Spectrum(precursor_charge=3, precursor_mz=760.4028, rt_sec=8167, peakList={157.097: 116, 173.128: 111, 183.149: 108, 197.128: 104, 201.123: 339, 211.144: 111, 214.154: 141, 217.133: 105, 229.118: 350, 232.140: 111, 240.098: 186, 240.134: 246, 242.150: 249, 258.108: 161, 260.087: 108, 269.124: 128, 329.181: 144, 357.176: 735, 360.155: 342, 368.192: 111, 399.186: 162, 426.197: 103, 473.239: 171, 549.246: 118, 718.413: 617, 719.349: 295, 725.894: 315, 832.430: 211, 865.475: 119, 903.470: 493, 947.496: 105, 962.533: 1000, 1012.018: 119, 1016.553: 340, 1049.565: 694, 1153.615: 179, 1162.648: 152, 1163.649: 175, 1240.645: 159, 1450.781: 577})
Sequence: GTVGASGDLAPLSHLALGLMGEGR
How sure: 90%
Modified residues: none
Precursor error: +5.5 ppm
Matched intensity: 39%
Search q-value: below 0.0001
Protein match: Histidine ammonia-lyase (hal, A0A8C4IDN4)
Location: 241-264
Protein's organism: Dicentrarchus labrax
Peaks accounted for: y(2)+ = 232.140; y(5)+ = 549.246; y(7)+ = 719.349; y(8)+ = 832.430; y(9)+ = 903.470; y(10)+ = 1016.553; y(11)+ = 1153.615; y(12)+ = 1240.645; y(14)+ = 1450.781; y(14)++ = 725.894; y(19)++ = 947.496; b(6)+ = 473.239; b(3)-H2O+ = 240.134; b(5)-H2O+ = 368.192; int ALG = 242.150; int SGD = 260.087; int TVGA = 329.181
Likely co-fragmented peptide: VEQLSPFPFDLVK [z=2] - b(2)+ = 229.118; b(3)+ = 357.176; y(6)+ = 718.413; y(7)+ = 865.475; y(8)+ = 962.533; y(9)+ = 1049.565; y(10)+ = 1162.648

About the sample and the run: Organism: Dicentrarchus labrax. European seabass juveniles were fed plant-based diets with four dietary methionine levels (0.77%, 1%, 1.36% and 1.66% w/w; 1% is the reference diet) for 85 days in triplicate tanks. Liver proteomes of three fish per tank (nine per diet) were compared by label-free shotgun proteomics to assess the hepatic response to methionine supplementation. The sample: material: liver; time: 85 days of feeding. Proteins were proteolysed with trypsin. Acquisition instrument: Q Exactive.